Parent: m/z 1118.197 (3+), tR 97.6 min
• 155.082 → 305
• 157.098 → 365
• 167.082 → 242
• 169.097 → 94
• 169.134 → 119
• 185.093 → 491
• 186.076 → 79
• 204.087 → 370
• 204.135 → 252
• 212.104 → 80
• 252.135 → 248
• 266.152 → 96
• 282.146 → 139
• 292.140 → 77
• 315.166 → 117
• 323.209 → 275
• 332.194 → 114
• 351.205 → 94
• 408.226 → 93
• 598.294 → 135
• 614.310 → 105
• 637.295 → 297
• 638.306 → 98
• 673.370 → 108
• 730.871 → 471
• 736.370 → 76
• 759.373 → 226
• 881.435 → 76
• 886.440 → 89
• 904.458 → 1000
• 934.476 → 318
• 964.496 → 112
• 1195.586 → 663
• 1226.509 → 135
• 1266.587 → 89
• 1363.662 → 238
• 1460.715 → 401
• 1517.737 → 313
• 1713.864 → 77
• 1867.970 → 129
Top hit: (ac)-AAPSPSGGGGGSGGGSGSGTPGPVGPPAPGHPAVSSMQGK - probable
Modifications: acetylation on the N-terminus | Monoisotopic mass: 3351.5538 Da | Intensity explained: 81% | Backbone bonds with an ion: 13 of 39 | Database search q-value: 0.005 | Order taken from the database: A1-A2, S4-T20, P21-G22, P23-V24, P27-A28, P29-H31, P32-A33, S35-M37, G39-K40
Assignments:
904.458 → y9
1195.586 → y12
185.093 → b2
730.871 → y15^2+
1460.715 → y15
157.098 → a2
934.476 → y20^2+
1517.737 → y16
155.082 → int PG
637.295 → y6
204.135 → y2
252.135 → int PGP
167.082 → b2-18
1363.662 → y14
759.373 → y16^2+
282.146 → b3
598.294 → y12^2+
1867.970 → y20
315.166 → y3-17
332.194 → y3
266.152 → int PPA
169.097 → int AP
351.205 → int PGPV
408.226 → int PGPVG
886.440 → y9-18
1713.864 → y18
292.140 → int PGH
736.370 → y7

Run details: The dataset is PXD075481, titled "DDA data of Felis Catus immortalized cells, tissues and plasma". Origin (species): Felis catus. Resource study building a PeptideAtlas of the domestic cat proteome from immortalized feline cell lines, several tissues and serum using DDA proteomics. Tissues come from a single healthy cat, acquired as technical replicate runs; the aim is identification coverage, not comparison between groups. Recorded for this sample: material: brain tissue; health: healthy. The digestion used trypsin. Data were collected with HCD fragmentation on Q Exactive HF.